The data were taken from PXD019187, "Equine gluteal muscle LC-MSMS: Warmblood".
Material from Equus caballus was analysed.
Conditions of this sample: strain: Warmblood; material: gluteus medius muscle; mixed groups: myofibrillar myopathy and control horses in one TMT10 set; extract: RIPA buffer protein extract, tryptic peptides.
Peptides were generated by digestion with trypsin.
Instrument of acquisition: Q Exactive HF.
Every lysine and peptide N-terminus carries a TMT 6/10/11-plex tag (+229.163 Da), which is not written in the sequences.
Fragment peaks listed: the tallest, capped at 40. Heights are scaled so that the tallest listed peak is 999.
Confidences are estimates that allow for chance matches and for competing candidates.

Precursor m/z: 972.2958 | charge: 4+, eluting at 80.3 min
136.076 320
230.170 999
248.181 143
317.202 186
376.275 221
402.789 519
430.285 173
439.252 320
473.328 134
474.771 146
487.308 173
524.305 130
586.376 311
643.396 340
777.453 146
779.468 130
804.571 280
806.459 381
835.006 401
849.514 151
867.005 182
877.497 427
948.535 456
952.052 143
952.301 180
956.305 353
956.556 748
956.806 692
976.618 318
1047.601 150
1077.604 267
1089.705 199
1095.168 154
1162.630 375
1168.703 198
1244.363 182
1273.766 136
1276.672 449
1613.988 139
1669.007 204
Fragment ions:
mz,ion
376.275,y1 +K
804.571,y3 +AK
402.789,y3++
976.618,y5 +GD
1089.705,y6 +L
867.005,y12++
317.202,b1 +S
430.285,b2 +L
487.308,b3 +G
586.376,b4 +V
643.396,b5 +G
806.459,b6 +Y
877.497,b7 +A
948.535,b8 +A
1047.601,b9 +V
1162.630,b10 +D
1276.672,b11 +N
1077.604,b16++
1669.007,y12-CH4SO
835.006,y12-CH4SO++
849.514,a7
956.305,p-CH4SO++++
136.076,imm(Y)
230.170,cleaved tag
956.556,p-CH4SO++++ isotope
956.806,p-CH4SO++++ 2nd isotope
Assignment: SLGVGYAAVDNPIFYKPNTAM(ox)LLGDAKK
Confidence in the match: near certain
PTMs: oxidation on M21
Calculated mass: 3885.1886 Da
Error: -8.9 ppm
Bond coverage: 16 of 27
Precursor neutral mass: 3885.154 Da
Residues whose order the peaks leave open: P12-K16, P17-L22, G24-D25, A26-K27